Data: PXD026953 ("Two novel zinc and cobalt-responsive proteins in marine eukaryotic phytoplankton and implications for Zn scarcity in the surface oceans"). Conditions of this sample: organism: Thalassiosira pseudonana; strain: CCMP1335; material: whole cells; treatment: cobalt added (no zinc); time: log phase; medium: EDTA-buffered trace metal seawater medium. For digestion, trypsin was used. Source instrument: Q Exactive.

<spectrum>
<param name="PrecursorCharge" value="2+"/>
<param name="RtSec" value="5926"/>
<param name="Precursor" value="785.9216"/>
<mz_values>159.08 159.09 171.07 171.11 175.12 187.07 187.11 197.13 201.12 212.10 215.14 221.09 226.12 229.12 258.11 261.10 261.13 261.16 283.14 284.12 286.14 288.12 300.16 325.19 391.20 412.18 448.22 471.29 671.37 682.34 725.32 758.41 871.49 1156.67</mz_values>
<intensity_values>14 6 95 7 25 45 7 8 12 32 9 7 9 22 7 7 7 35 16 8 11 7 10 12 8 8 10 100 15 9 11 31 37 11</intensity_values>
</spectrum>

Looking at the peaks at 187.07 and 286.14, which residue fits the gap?
Spacing 99.07 -> valine (V), residue mass 99.07.

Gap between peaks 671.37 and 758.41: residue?
Gap 87.04: serine (S), residue mass 87.03.

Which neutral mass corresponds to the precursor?
The neutral mass is 1569.829 Da, from (m/z − 1.00728) × 2.

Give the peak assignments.
159.08 → a2
187.07 → b2
197.13 → internal-TI-H2O
201.12 → internal-IS
215.14 → internal-TI
229.12 → internal-EV
261.16 → y2
286.14 → b3
288.12 → internal-SAE
300.16 → internal-VEA
325.19 → internal-PLN
471.29 → y4
671.37 → y6
682.34 → b7-H2O
758.41 → y7
871.49 → y8
1156.67 → y11

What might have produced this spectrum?
GEVEATIISAEPLNK, 0.99